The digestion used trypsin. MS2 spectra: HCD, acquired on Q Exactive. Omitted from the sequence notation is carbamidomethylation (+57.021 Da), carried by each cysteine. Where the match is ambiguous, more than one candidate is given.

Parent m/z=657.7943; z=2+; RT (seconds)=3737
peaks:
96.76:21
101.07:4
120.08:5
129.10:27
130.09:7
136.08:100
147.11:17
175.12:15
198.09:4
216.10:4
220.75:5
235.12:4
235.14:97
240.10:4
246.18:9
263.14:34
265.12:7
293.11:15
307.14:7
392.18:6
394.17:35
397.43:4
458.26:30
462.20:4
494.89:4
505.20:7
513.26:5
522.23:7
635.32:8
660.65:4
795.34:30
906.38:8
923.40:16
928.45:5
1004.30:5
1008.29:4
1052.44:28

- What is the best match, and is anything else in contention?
  VYEQCLQSCK
ID confidence: very high

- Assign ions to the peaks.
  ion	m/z
imm Q	101.07
y1-H2O	129.10
y1-NH3	130.09
imm Y	136.08
y1	147.11
internal QS-H2O	198.09
internal QS	216.10
a2	235.14
b2	263.14
internal YE-CO	265.12
internal YE	293.11
y2	307.14
b3	392.18
y3	394.17
y7^2	462.20
y4-NH3	505.20
y4	522.23
y5	635.32
y6	795.34
y7-NH3	906.38
y7	923.40
y8	1052.44

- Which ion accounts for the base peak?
  The peak at m/z 136.08 comes from imm Y, that is, the immonium ion of tyrosine.

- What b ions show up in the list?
  b2 and b3.